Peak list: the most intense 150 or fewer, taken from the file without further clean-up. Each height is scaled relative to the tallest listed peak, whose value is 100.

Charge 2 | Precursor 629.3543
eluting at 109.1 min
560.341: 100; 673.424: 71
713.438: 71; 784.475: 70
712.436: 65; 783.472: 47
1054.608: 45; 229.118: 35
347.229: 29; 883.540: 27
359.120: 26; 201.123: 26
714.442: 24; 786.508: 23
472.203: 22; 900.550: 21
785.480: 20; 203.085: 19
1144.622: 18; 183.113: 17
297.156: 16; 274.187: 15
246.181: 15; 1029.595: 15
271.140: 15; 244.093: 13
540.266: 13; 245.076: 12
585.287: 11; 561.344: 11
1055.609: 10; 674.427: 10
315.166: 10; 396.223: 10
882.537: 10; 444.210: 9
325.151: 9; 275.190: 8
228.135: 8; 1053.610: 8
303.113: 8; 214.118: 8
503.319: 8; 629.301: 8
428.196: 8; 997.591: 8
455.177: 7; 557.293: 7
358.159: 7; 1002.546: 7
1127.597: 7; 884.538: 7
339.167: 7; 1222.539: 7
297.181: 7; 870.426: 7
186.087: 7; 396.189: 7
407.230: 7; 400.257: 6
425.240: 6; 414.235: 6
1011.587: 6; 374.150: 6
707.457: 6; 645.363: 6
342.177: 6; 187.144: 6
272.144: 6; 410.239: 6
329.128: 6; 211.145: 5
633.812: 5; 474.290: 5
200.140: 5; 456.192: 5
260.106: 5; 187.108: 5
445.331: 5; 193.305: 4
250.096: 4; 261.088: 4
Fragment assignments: 246.181 = y2, 347.229 = y3, 503.319 = y5, 560.341 = y6, 673.424 = y7, 786.508 = y8, 900.550 = y9, 1029.595 = y10, 1144.622 = y11, 229.118 = b2, 358.159 = b3, 472.203 = b4, 585.287 = b5, 882.537 = y9-H2O, 1011.587 = y10-H2O, 1127.597 = y11-NH3, 455.177 = b4-NH3, 201.123 = a2, 444.210 = a4, 557.293 = a5, 214.118 = internal GGV, 228.135 = internal IGG, 315.166 = internal GGVT, 359.120 = internal DEN, 561.344 = y6 M+1, 674.427 = y7 M+1
Match: LDENLIGGVTVK
Assignment confidence: 0.99
Close rivals: -
Modifications: none
Molecular formula: C55H96N14O19
Calculated mass: 1256.6976 Da
Precursor mass error: -2.8 ppm
Explained intensity: 41%
Cleavages seen: 9 of 11
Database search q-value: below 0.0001
Protein: ATP synthase subunit delta (atpH, Q8KGF0)
Position in protein: 144-155
Taxon: Chlorobaculum tepidum
Order not shown by the fragments: G8-V9, V11-K12
Further peaks fit a co-eluting peptide: AMGNVAPLVEVR/2 at m/z 628.35, with 203.085 = b2, 260.106 = b3, 274.187 = y2, 374.150 = b4, 712.436 = y6, 783.472 = y7, 1053.610 = y10

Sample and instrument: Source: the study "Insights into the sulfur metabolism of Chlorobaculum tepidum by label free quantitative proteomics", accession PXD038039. Origin (species): Chlorobaculum tepidum TLS. The sample: material: whole cell lysate; time: 40 hours post incubation. Proteins were cut into peptides with trypsin. Spectra were acquired by HCD fragmentation.